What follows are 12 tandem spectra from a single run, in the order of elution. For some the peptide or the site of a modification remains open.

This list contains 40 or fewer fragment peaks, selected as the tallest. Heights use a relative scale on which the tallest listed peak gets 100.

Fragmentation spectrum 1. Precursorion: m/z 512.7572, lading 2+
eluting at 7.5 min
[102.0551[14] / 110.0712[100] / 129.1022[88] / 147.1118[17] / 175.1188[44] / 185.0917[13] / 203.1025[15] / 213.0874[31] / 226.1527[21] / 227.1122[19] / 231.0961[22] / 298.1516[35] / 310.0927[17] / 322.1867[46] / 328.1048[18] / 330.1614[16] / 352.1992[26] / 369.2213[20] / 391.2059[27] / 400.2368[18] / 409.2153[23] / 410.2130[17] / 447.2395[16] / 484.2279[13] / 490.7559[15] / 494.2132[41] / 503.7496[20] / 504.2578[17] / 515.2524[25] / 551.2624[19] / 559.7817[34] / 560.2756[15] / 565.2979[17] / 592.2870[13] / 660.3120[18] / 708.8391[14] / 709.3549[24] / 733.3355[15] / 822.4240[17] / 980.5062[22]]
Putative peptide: KYVAGDDTR - fairly high
Modifications: none
Intensity explained: 8%
Bond coverage: 2 of 8
Residues the ladder does not order: K1-Y2, V3-T8
Explained peaks: 175.1188 = y1 | 503.7496 = precursor-18^2 | 733.3355 = y7

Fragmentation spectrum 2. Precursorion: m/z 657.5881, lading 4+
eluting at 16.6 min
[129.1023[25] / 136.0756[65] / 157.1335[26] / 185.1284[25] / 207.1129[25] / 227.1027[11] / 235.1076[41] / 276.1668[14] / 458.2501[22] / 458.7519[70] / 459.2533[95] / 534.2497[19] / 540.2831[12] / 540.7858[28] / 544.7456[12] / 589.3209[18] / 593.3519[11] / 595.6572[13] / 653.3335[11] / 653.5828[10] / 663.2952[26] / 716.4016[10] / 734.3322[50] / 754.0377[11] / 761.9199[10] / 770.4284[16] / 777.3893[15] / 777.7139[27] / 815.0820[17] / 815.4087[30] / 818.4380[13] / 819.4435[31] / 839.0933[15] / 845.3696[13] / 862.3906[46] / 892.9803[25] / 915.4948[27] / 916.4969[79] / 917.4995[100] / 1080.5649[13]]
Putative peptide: LALAKAEIDREKSNPEQAEEETR - fairly high
Modifications: none
Intensity explained: 28%
Bond coverage: 7 of 22
Residues the ladder does not order: L1-A2, L3-N14, P15-E16, T22-R23
Explained peaks: 157.1335 = a2 | 185.1284 = b2 | 276.1668 = y2 | 534.2497 = y4 | 544.7456 = y9^2 | 589.3209 = b16^3 | 653.3335 = precursor-17^4 | 653.5828 = precursor-17^4 iso1 | 663.2952 = y5 | 734.3322 = y6 | 761.9199 = b14-17^2 | 770.4284 = b14^2 | 815.0820 = y21^3 | 845.3696 = y7-17 | 862.3906 = y7

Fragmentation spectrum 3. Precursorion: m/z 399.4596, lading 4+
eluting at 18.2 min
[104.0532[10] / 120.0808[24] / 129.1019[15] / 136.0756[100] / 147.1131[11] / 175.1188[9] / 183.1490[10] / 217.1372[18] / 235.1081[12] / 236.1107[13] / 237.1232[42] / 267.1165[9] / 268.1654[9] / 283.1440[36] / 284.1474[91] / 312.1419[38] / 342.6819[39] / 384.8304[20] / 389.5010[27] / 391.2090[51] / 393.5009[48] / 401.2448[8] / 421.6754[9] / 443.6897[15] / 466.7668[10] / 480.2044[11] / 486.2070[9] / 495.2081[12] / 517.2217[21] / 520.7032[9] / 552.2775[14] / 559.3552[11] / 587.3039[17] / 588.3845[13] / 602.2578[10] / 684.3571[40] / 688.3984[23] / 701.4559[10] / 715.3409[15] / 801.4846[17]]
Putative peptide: ITHAEYVPPGFHAR - fairly high
Modifications: none
Intensity explained: 34%
Bond coverage: 6 of 13
Residues the ladder does not order: I1-E5, G10-A13
Explained peaks: 120.0808 = immonium F | 136.0756 = immonium Y | 175.1188 = y1 | 342.6819 = y6^2 | 391.2090 = y7^2 | 552.2775 = b5 | 587.3039 = y5 | 684.3571 = y6 | 715.3409 = b6

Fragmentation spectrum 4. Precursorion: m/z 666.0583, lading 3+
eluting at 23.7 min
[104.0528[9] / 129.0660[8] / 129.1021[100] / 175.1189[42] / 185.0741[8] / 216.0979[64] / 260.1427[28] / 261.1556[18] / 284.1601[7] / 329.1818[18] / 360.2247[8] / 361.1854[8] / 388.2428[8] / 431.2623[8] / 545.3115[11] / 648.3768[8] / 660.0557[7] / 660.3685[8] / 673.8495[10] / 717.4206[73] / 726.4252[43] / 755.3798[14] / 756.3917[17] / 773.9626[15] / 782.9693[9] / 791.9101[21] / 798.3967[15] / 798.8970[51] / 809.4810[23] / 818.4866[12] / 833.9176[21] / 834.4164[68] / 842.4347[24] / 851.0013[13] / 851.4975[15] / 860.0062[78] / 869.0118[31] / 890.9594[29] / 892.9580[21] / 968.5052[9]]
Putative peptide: MKTALPTIGIRPTIDGRR - fairly high
Modifications: none
Intensity explained: 40%
Bond coverage: 6 of 17
Residues the ladder does not order: M1-K2, P6-D15, G16-R17
Explained peaks: 104.0528 = immonium M | 175.1189 = y1 | 260.1427 = b2 | 388.2428 = y3 | 545.3115 = b5 | 660.0557 = precursor-18^3 | 717.4206 = y13-18^2 | 726.4252 = y13^2 | 773.9626 = y14-18^2 | 782.9693 = y14^2 | 809.4810 = y15-18^2 | 818.4866 = y15^2 | 860.0062 = y16-18^2 | 869.0118 = y16^2

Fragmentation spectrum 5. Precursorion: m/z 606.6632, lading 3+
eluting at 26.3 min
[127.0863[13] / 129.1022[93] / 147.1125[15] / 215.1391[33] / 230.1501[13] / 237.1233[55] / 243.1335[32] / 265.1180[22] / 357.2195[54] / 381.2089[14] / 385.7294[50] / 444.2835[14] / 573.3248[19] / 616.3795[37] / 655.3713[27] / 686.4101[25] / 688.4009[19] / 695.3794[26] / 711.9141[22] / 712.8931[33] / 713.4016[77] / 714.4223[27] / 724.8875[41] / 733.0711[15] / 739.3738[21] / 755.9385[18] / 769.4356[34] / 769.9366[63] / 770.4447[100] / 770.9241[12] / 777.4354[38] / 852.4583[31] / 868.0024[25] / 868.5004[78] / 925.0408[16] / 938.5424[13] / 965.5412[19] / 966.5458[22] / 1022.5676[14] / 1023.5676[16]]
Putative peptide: TYMIGKWHLGLGEKGK - fairly high
Modifications: none
Intensity explained: 24%
Bond coverage: 6 of 15
Residues the ladder does not order: T1-Y2, G5-W7, H8-L9, G10-G15
Explained peaks: 129.1022 = y1-18 | 147.1125 = y1 | 237.1233 = a2 | 265.1180 = b2 | 655.3713 = y12^2 | 688.4009 = y7 | 711.9141 = y13^2 | 777.4354 = y14^2 | 938.5424 = y9

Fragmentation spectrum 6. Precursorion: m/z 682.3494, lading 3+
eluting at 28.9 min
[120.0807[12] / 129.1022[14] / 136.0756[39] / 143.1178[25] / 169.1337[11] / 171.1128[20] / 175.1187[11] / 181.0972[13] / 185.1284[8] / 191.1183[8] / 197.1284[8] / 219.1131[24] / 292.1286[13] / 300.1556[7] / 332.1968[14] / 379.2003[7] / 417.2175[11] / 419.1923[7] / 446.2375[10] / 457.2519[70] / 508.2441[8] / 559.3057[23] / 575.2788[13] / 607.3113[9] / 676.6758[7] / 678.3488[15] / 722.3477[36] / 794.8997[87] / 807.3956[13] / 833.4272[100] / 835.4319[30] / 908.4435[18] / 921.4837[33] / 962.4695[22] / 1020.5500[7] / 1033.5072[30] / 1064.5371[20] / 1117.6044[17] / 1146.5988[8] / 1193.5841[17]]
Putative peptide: NRFNRLMEVAELDPQGR - low
Explained peaks: 120.0807 = immonium F | 175.1187 = y1 | 300.1556 = int EVA | 457.2519 = y4 | 607.3113 = b10-18^2 | 676.6758 = precursor-17^3 | 794.8997 = b13^2
Probably co-isolated: YQEAAKLVTPNKNYSITEAVETMK, 4+, precursor 682.85. Ions: 292.1286 = b2 | 379.2003 = y3 | 508.2441 = y4 | 678.3488 = y6 | 807.3956 = y7 | 908.4435 = y8

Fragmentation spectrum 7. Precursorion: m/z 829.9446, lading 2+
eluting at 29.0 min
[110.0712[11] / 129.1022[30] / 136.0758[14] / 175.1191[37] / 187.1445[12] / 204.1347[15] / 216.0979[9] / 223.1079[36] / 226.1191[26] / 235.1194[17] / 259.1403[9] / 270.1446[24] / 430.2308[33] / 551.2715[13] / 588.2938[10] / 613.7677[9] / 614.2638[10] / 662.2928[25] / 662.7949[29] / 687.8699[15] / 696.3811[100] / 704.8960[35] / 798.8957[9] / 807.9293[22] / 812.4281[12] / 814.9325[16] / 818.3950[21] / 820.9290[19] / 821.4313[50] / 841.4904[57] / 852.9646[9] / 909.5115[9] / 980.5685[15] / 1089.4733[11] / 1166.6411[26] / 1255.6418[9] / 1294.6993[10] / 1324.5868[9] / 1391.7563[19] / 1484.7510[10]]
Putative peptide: SYPQWRPNLLQTR - fairly high
Modifications: none
Intensity explained: 59%
Bond coverage: 4 of 12
Residues the ladder does not order: S1-Y2, P3-W5, P7-T12
Explained peaks: 136.0758 = immonium Y | 175.1191 = y1 | 223.1079 = a2 | 226.1191 = int PQ | 259.1403 = y2-17 | 662.2928 = b5 | 696.3811 = y11-17^2 | 704.8960 = y11^2 | 818.3950 = b6 | 820.9290 = precursor-18^2 | 821.4313 = precursor-17^2 | 841.4904 = y7 | 980.5685 = y8-17 | 1166.6411 = y9-17 | 1294.6993 = y10-17 | 1391.7563 = y11-17

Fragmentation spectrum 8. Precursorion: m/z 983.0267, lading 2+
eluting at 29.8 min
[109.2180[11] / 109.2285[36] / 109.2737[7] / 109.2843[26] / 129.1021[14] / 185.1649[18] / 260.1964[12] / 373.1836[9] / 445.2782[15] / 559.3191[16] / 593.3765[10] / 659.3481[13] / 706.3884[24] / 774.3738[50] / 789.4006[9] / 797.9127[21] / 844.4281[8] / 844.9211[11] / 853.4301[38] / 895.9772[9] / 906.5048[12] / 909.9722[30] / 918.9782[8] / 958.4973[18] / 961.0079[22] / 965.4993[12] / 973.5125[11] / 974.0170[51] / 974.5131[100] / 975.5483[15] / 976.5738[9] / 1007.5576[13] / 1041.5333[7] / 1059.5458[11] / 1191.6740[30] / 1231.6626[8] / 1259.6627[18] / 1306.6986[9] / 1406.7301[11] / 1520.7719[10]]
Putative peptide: TRDASKDALTSIFNGQIK - high
Modifications: none
Intensity explained: 72%
Bond coverage: 11 of 17
Residues the ladder does not order: T1-D3, A4-K6, A8-L9, S11-I12
Explained peaks: 129.1021 = y1-18 | 260.1964 = y2 | 373.1836 = b3 | 445.2782 = y4 | 559.3191 = y5 | 659.3481 = b6 | 706.3884 = y6 | 774.3738 = b7 | 789.4006 = b15^2 | 844.4281 = b16-18^2 | 844.9211 = b16-17^2 | 853.4301 = b16^2 | 906.5048 = y8 | 909.9722 = b17^2 | 958.4973 = b9 | 974.0170 = precursor-18^2 | 974.5131 = precursor-17^2 | 1007.5576 = y9 | 1041.5333 = b10-18 | 1059.5458 = b10 | 1191.6740 = y11 | 1231.6626 = a12 | 1259.6627 = b12 | 1306.6986 = y12 | 1406.7301 = b13 | 1520.7719 = b14

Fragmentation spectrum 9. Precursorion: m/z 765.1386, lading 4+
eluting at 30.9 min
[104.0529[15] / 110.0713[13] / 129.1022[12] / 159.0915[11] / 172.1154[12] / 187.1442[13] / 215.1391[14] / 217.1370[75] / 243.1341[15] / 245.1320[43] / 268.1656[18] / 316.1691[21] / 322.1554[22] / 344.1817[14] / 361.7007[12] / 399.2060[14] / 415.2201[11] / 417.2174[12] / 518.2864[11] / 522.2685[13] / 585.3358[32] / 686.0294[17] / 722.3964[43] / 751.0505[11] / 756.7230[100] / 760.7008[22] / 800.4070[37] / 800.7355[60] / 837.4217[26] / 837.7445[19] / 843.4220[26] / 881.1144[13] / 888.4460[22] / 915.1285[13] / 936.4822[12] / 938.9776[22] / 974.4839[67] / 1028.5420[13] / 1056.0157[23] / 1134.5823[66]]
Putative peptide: MLATLEMPDSGHIRLNGADVVDHPELAR - fairly high
Modifications: none
Intensity explained: 72%
Bond coverage: 12 of 27
Residues the ladder does not order: M1-L2, P8-D9, S10-D19, P24-R28
Explained peaks: 104.0529 = immonium M | 110.0713 = immonium H | 187.1442 = int TL-28 | 215.1391 = int TL | 217.1370 = a2 | 243.1341 = int LE | 245.1320 = b2 | 316.1691 = b3 | 344.1817 = int TLE | 361.7007 = y6^2 | 399.2060 = b4-18 | 415.2201 = int ATLE | 417.2174 = b4 | 518.2864 = y9^2 | 585.3358 = y5 | 686.0294 = y19^3 | 722.3964 = y6 | 756.7230 = y21^3 | 800.4070 = y22^3 | 800.7355 = y22^3 iso1 | 837.4217 = y7 | 843.4220 = y23^3 | 881.1144 = y24^3 | 936.4822 = y8 | 1028.5420 = y19^2 | 1134.5823 = y21^2

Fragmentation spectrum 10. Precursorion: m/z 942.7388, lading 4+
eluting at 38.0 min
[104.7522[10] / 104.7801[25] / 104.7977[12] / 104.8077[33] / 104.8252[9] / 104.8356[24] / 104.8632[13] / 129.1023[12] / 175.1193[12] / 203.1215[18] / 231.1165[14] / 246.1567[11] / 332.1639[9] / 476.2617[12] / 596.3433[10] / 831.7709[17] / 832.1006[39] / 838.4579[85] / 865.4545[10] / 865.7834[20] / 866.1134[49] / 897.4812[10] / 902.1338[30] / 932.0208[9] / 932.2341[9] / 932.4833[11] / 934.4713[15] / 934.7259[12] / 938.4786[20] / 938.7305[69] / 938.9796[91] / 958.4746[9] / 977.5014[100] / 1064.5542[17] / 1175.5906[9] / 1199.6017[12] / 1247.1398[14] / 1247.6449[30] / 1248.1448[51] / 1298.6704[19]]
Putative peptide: VIAPWRDPEFRQQFPGRTEMIAYAESHGIPIR - low
Explained peaks: 175.1193 = y1 | 838.4579 = b7 | 902.1338 = y23^3 | 938.4786 = precursor-17^4 | 938.7305 = precursor-17^4 iso1 | 938.9796 = precursor-17^4 iso2 | 977.5014 = y25^3 | 1064.5542 = b9

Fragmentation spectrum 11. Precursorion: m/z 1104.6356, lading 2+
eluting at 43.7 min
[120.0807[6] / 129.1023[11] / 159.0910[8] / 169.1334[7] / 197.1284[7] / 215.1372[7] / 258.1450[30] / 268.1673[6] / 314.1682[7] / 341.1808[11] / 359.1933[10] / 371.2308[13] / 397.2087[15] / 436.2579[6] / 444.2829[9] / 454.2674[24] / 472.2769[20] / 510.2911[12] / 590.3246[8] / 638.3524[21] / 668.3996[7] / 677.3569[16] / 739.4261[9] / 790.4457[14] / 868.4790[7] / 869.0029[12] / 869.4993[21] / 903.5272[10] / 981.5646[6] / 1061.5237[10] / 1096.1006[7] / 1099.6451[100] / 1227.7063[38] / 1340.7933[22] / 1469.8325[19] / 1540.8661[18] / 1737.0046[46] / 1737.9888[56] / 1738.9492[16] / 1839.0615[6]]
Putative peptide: TGVLTPVAELQPVLLSGSTVAR - high
Modifications: none
Intensity explained: 79%
Bond coverage: 12 of 21
Residues the ladder does not order: T1-V3, P6-V7, P12-V13, G17-R22
Explained peaks: 169.1334 = int PV-28 | 197.1284 = int PV | 215.1372 = int LT | 258.1450 = b3 | 268.1673 = int PVA | 359.1933 = int STVA | 371.2308 = b4 | 397.2087 = int PVAE | 444.2829 = a5 | 454.2674 = b5-18 | 472.2769 = b5 | 510.2911 = int PVAEL | 590.3246 = y6 | 638.3524 = int PVAELQ | 668.3996 = b7 | 677.3569 = y7 | 739.4261 = b8 | 790.4457 = y8 | 868.4790 = b9 | 869.0029 = y17^2 | 869.4993 = y17^2 iso1 | 903.5272 = y9 | 981.5646 = b10 | 1099.6451 = y11 | 1227.7063 = y12 | 1340.7933 = y13 | 1469.8325 = y14 | 1540.8661 = y15 | 1737.0046 = y17

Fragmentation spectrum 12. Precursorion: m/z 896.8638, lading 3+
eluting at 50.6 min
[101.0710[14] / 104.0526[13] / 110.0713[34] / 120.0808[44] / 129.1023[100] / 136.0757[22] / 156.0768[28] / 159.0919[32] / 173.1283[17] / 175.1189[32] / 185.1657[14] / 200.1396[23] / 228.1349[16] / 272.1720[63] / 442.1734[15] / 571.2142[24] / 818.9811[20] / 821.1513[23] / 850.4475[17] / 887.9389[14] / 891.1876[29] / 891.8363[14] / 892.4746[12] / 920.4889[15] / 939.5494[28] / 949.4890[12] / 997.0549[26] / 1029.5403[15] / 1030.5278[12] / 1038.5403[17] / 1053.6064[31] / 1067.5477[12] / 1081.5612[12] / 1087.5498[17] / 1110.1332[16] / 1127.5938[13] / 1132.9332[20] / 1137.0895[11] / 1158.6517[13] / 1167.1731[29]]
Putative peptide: NIKNLLDLQPEEAIAAILRLERR - fairly high
Modifications: none
Intensity explained: 33%
Bond coverage: 8 of 22
Residues the ladder does not order: N1-I2, L8-Q9, P10-R22
Explained peaks: 101.0710 = immonium Q | 175.1189 = y1 | 200.1396 = a2 | 228.1349 = b2 | 818.9811 = y14^2 | 821.1513 = y21^3 | 891.1876 = precursor-17^3 | 939.5494 = y16^2 | 997.0549 = y17^2 | 1053.6064 = y18^2 | 1110.1332 = y19^2 | 1158.6517 = y20-17^2 | 1167.1731 = y20^2

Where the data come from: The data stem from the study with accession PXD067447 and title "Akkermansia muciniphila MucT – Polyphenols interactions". The origin of the sample is Akkermansia muciniphila ATCC BAA-835. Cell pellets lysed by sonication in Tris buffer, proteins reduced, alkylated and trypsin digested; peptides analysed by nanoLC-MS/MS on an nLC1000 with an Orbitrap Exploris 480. The sample was digested using trypsin. Instrument: Orbitrap Exploris 480 (fragmentation by HCD).